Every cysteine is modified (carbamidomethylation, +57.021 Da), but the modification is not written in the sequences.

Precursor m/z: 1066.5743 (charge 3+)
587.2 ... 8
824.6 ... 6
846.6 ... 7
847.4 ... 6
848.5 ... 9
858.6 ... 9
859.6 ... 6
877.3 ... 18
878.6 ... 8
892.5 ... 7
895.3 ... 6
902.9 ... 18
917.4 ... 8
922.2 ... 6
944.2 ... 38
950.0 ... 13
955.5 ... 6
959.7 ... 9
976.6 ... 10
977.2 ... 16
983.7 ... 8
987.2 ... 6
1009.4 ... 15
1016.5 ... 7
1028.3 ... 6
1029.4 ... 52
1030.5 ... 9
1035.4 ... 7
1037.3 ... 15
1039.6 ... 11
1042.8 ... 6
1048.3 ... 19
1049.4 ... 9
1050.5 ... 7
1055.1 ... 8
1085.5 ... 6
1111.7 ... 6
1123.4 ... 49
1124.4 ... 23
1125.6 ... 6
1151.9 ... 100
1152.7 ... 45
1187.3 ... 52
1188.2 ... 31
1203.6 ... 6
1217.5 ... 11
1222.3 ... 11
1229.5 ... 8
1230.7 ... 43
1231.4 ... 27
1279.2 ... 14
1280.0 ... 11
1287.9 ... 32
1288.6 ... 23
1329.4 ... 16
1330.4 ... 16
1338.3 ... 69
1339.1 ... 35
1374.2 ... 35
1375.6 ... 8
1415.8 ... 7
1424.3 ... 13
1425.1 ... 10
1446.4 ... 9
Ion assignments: y12+ 1217.5, y18++ 922.2, y20++ 1037.3, y22++ 1123.4, y23++ 1151.9, y24++ 1187.3, y25++ 1230.7, y26++ 1287.9, y27++ 1338.3, y28++ 1374.2, y29++ 1424.3, y29+++ 950.0, b8+ 824.6, b9+ 895.3, b22++ 1111.7, y20-H2O++ 1028.3, y27-H2O++ 1329.4, b11-H2O+ 1035.4
Sequence: YSVTATNSAGTATENLSVIVLEKPGPPVGPVK via the M+1 peak (confidence 90%)
Calculated mass: 3195.7027 Da; Backbone bonds with an ion: 12 of 31; Neutral mass: 3196.701 Da (M+1 peak); Residues the ladder does not order: Y1-V3, T11-A12, T13-E14, N15-V20, L21-E22, K23-K32

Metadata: Protein cleavage by trypsin. Note that fragmentation was by CID. Low-resolution MS/MS; allow 0.5 m/z on fragment masses.